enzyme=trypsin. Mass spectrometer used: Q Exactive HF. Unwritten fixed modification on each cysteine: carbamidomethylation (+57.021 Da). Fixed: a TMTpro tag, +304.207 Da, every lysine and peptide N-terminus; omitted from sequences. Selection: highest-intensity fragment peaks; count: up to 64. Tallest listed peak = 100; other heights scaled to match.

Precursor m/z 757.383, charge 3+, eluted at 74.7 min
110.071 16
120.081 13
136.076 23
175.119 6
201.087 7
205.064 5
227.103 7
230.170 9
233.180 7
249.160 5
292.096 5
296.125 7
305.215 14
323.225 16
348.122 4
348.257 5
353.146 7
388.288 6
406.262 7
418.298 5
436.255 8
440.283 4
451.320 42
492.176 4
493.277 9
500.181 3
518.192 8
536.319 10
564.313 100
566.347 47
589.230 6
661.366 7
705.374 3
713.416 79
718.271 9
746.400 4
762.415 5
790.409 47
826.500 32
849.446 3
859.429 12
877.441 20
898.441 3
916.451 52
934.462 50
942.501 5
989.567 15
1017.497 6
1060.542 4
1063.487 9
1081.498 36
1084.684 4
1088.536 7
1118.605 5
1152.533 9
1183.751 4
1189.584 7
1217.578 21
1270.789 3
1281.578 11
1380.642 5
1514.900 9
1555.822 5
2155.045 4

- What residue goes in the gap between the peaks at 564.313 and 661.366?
  The separation is 97.053, consistent with proline (P) at residue mass 97.053.

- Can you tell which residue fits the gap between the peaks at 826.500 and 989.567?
  It works out to 163.067, which fits tyrosine (Y) (residue mass 163.063).

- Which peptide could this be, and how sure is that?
  MGAPESGM[+15.9949]AEYLFDK
P(correct): 99%
Other possibilities: none in contention

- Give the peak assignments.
  y1+	451.320
y2+	566.347
y3+	713.416
y4+	826.500
y5+	989.567
y6+	1118.605
b1+	436.255
b2+	493.277
b3+	564.313
b4+	661.366
b5+	790.409
b6+	877.441
b7+	934.462
b8+	1081.498
b9+	1152.533
b10+	1281.578
b6-H2O+	859.429
b7-H2O+	916.451
b8-CH4SO+	1017.497
b8-H2O+	1063.487
b9-CH4SO+	1088.536
b10-CH4SO+	1217.578
b11-CH4SO+	1380.642
a3+	536.319
a5+	762.415
a6+	849.446
AE internal	201.087
GM[+15.9949] internal	205.064
PE internal	227.103
SGM[+15.9949] internal	292.096
M[+15.9949]AE internal	348.122
PESGM[+15.9949] internal	518.192
PESGM[+15.9949]A internal	589.230
immonium F	120.081
immonium Y	136.076
cleaved tag	305.215

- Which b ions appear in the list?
  b1, b2, b3, b4, b5, b6, b7, b8, b9 and b10.

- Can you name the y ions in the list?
  y1, y2, y3, y4, y5 and y6.

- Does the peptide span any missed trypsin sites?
  No missed cleavages.